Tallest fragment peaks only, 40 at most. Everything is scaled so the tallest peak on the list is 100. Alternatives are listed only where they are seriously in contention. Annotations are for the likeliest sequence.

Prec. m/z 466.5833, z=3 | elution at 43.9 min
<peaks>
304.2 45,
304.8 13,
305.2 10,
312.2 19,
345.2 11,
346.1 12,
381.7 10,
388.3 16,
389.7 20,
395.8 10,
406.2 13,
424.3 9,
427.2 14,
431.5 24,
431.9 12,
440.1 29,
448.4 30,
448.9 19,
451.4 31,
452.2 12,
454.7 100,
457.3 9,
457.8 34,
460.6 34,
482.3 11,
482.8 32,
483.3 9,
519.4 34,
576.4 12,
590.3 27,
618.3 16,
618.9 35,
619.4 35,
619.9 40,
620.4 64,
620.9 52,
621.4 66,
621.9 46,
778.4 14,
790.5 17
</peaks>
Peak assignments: b3+ = 620.4, b2+ = 519.4, precursor-H2O+++ = 460.6, y7++ = 440.1, y4+ = 590.3, y6++ = 389.7, y2+ = 312.2, b5-H2O+ = 790.5, y6+ = 778.4, y3+ = 427.2, y5++ = 346.1, b5-H2O++ = 395.8
Candidate peptides: {"(+304.21)-TLTSTYDHR": 0.99}
Mass error: +0.7 ppm
Share of listed intensity explained: 28%
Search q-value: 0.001
Measured neutral mass: 1396.728 Da
Peptide ends: one end was not made by the enzyme
Order not fixed by the main ion series: T1-L2, H8-R9

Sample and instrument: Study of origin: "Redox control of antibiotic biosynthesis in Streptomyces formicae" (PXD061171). Sample origin: Streptomyces formicae. Recorded for this sample: material: whole-cell biomass; medium: SFM agar; time: 5 days growth. The protease here was trypsin. Fragmentation by CID; spectra measured on Orbitrap Eclipse. Fragment tolerance: 0.5 m/z.